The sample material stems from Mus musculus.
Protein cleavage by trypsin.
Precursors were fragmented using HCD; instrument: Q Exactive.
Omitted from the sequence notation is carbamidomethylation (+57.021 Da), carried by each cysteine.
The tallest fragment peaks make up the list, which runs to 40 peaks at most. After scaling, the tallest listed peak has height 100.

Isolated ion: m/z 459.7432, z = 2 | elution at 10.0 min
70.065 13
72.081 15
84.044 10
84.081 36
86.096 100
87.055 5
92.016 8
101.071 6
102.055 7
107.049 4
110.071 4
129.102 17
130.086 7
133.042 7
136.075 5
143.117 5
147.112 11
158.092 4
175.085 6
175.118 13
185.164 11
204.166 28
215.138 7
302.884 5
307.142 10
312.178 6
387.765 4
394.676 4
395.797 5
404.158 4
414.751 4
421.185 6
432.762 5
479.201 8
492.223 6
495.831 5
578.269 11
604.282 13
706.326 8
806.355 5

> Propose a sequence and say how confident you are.
VLQVSCGR - 0.98

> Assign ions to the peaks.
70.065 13 n/a
72.081 15 imm. V
84.044 10 imm. Q-NH3
84.081 36 n/a
86.096 100 imm. L/I
87.055 5 n/a
92.016 8 n/a
101.071 6 imm. Q
102.055 7 n/a
107.049 4 n/a
110.071 4 n/a
129.102 17 n/a
130.086 7 n/a
133.042 7 imm. C(cam)
136.075 5 n/a
143.117 5 n/a
147.112 11 n/a
158.092 4 y1-NH3
175.085 6 n/a
175.118 13 y1
185.164 11 a2
204.166 28 n/a
215.138 7 n/a
302.884 5 n/a
307.142 10 n/a
312.178 6 n/a
387.765 4 n/a
394.676 4 n/a
395.797 5 n/a
404.158 4 internal VSCG
414.751 4 n/a
421.185 6 n/a
432.762 5 n/a
479.201 8 y4
492.223 6 n/a
495.831 5 n/a
578.269 11 y5
604.282 13 n/a
706.326 8 y6
806.355 5 n/a